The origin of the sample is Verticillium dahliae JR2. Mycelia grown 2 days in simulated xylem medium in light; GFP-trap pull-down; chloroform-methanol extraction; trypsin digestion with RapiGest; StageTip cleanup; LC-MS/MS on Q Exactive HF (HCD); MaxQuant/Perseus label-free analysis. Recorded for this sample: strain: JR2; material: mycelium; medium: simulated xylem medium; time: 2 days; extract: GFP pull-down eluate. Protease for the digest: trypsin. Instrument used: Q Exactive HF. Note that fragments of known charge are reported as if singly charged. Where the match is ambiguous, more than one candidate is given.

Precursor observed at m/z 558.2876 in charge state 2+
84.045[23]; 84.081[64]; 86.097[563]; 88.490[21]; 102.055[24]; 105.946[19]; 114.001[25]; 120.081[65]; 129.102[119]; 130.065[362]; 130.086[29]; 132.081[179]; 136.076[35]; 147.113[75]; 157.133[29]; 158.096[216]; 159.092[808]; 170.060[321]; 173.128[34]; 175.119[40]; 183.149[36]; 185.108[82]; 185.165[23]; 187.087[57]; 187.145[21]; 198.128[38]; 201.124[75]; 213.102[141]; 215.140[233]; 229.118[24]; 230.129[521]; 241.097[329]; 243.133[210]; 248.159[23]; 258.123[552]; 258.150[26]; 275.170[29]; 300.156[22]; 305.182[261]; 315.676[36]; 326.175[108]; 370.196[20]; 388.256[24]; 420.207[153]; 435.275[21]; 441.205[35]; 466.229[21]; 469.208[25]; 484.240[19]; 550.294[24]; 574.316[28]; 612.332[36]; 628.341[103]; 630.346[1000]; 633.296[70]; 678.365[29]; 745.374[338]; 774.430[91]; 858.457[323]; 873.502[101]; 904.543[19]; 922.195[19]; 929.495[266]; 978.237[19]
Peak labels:
y6	630.346
imm. W	159.092
imm. L/I	86.097
b2	258.123
a2	230.129
y7	745.374
y8	858.457
y9	929.495
y3	305.182
y4	420.207
y1-H2O	129.102
ID-CO internal	201.124
y1	147.113
imm. K-NH3	84.081
y6-H2O	612.332
y6²⁺	315.676
b6-H2O	678.365
y1-NH3	130.086
ID internal	229.118
y2	248.159
AID internal	300.156
PIDGT internal	484.240
Plausible peptides:
1. WAIDPIDGTK - 0.99
Mods: none | Bond coverage: 8 of 9 | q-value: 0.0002 | Observed mass: 1114.561 Da | Peptide ends: one end was not made by the enzyme | Residues the ladder does not order: P5-I6